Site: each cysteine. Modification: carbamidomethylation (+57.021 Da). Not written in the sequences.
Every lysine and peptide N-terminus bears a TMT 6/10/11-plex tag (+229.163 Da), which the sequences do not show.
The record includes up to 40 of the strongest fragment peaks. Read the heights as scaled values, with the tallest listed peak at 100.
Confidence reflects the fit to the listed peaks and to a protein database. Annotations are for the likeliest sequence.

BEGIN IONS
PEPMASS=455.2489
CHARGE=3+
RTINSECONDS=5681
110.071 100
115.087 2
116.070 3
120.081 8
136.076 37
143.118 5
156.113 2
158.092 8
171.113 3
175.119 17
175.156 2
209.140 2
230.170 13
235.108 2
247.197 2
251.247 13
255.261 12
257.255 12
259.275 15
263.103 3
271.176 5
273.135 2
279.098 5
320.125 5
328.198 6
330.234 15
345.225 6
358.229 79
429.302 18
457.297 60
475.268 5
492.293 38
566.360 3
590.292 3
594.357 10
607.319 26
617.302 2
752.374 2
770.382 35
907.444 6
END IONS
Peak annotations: 175.12 (y1), 345.23 (y3), 492.29 (y4), 607.32 (y5), 770.38 (y6), 907.44 (y7), 358.23 (b1), 457.30 (b2), 594.36 (b3), 158.09 (y1-NH3), 271.18 (y2-NH3), 328.20 (y3-NH3), 475.27 (y4-NH3), 590.29 (y5-NH3), 752.37 (y6-H2O), 330.23 (a1), 429.30 (a2), 566.36 (a3), 143.12 (GL-CO internal), 171.11 (GL internal), 235.11 (DF-CO internal), 263.10 (DF internal), 279.10 (YD internal), 320.13 (DFG internal), 110.07 (imm. H), 120.08 (imm. F), 136.08 (imm. Y), 230.17 (intact tag)
Plausible peptides:
- QVHYDFGLR | near certain, 99%
Mods: only the fixed ones; Theoretical neutral mass: 1362.7247 Da; Share of listed intensity explained: 88%; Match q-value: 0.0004; Neutral mass: 1362.725 Da; Order taken from the database: G7-L8

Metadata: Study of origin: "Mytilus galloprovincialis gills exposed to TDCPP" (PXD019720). Species: Mytilus galloprovincialis. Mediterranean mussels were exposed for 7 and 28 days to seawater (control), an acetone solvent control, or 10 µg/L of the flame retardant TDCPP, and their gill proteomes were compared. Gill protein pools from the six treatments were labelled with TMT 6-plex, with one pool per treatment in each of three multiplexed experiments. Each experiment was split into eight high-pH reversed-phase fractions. Recorded for this sample: run type: fraction series; material: gills; mixed conditions: control, solvent control (acetone) and TDCPP 10 µg/L at 7 and 28 days; extract: high pH reversed-phase peptide fraction; fraction: fraction 5. Proteins were digested with trypsin. The measurements were made on LTQ Orbitrap Elite.